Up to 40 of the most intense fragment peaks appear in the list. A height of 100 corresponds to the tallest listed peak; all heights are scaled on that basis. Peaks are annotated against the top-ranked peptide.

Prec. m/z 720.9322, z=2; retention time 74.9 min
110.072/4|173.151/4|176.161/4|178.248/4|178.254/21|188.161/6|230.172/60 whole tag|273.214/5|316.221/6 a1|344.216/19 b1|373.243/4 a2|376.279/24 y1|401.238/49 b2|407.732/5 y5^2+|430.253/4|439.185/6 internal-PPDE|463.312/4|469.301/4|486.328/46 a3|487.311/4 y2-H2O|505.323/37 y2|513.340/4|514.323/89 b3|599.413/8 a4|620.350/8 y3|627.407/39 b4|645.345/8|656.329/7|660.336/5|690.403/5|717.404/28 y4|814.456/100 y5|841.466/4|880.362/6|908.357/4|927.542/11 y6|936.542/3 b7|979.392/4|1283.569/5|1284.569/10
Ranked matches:
1. (tmt)-NGIIPPDEK(tmt), almost certain, 99%
Chemical formula: C59[13C]8H111N13[15N]2O19 | Calculated monoisotopic mass: 1439.8390 Da | Error: +7.5 ppm | Matched intensity: 82% | Source protein: 3-isopropylmalate dehydratase large subunit (leuC, Q24XT4) | Organism: Desulfitobacterium hafniense

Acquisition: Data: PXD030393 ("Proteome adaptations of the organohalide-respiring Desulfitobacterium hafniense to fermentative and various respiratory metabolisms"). Source species: Desulfitobacterium hafniense DCB-2. The sample: strain: DCB-2; material: cells; extract: OFF-Gel peptide fraction; fraction: 02. Digestion: trypsin. Acquisition: HCD on Orbitrap Fusion Lumos.